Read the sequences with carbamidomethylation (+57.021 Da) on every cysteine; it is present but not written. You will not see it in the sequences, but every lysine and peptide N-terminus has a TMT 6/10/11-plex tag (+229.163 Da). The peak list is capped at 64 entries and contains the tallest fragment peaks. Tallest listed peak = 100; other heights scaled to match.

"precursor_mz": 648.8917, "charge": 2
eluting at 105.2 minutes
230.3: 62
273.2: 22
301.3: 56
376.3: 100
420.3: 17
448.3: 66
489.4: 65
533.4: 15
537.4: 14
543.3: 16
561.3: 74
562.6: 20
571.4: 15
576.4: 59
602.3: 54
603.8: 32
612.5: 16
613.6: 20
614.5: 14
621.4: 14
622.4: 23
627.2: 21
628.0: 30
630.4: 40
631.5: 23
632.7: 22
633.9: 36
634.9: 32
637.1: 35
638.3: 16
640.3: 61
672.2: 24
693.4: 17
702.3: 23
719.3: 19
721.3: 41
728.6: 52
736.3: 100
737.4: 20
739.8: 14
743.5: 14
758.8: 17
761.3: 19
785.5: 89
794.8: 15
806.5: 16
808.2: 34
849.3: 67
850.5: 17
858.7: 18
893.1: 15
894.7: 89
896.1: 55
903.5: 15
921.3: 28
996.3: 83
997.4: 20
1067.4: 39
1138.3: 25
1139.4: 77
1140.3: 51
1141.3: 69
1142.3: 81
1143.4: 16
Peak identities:
mz,ion
376.3,y1
489.4,y2
576.4,y3
736.3,y4
849.3,y5
996.3,y6
301.3,b1
448.3,b2
561.3,b3
721.3,b4
808.2,b5
719.3,y4-NH3
543.3,b3-H2O
903.5,b6-H2O
273.2,a1
420.3,a2
533.4,a3
640.3,precursor-H2O++
737.4,y4 isotope
850.5,y5 isotope
997.4,y6 isotope
Proposed sequence: AFLCSLK (99%)
Mods: only the fixed ones
Calculated monoisotopic mass: 1295.7677 Da
Error: +0.9 ppm
Share of listed intensity explained: 41%
Bond coverage: 6 of 6
From protein: CKLF-like MARVEL transmembrane domain-containing protein 3 (CMTM3, Q96MX0)
Protein's organism: Homo sapiens
Observed mass: 1295.769 Da
Order taken from the database: none

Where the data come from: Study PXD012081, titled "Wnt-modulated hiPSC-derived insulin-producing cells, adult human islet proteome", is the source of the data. The sample under study is from Homo sapiens. Conditions of this sample: run type: fraction series; material: hiPSC-derived pancreatic endocrine cells and adult pancreatic islets (mixed in TMT pool); extract: basic pH reversed-phase peptide fraction. Enzyme used for proteolysis: trypsin. Spectra were acquired by CID fragmentation; the instrument was Orbitrap Fusion. The fragment scans are low resolution (about ±0.5 m/z).